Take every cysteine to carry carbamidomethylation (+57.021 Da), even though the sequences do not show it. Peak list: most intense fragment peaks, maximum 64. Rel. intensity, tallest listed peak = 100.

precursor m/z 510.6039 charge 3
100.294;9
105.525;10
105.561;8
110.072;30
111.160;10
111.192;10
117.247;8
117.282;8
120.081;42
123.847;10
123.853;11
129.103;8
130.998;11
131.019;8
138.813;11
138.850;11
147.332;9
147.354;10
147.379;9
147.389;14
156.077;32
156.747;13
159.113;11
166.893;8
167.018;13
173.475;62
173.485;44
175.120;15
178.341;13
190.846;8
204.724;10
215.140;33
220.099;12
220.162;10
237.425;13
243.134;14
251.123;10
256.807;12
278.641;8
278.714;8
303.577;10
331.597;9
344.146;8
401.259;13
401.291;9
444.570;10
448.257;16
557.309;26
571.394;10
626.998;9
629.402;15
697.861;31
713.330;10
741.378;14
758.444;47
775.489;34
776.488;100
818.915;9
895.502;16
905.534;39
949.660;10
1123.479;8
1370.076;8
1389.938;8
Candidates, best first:
1) VSTEAFHELEVLR 0.90
Mass error: +0.9 ppm | Bond coverage: 5 of 12 | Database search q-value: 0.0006 | Protein's organism: Nitratidesulfovibrio vulgaris | Precursor neutral mass: 1528.790 Da | Residues whose order the peaks leave open: V1-E4, A5-F6, L9-L12
Fragment matches:
175.120  y1
629.402  y5
758.444  y6
895.502  y7
448.257  y7++
557.309  y9++
159.113  a2
110.072  imm. H
120.081  imm. F

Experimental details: This sample is of Nitratidesulfovibrio vulgaris str. Hildenborough origin. Conditions of this sample: strain: Hildenborough DSM 644; material: whole cell pellet; treatment: no sulfamethoxazole; dose: 0 µM; medium: hydrogen, acetate, sulfate; time: day 31, late stationary phase; extract: tryptic digest of crude extract. Cleaved with trypsin. The measurements used Orbitrap Fusion as the mass spectrometer and HCD for fragmentation.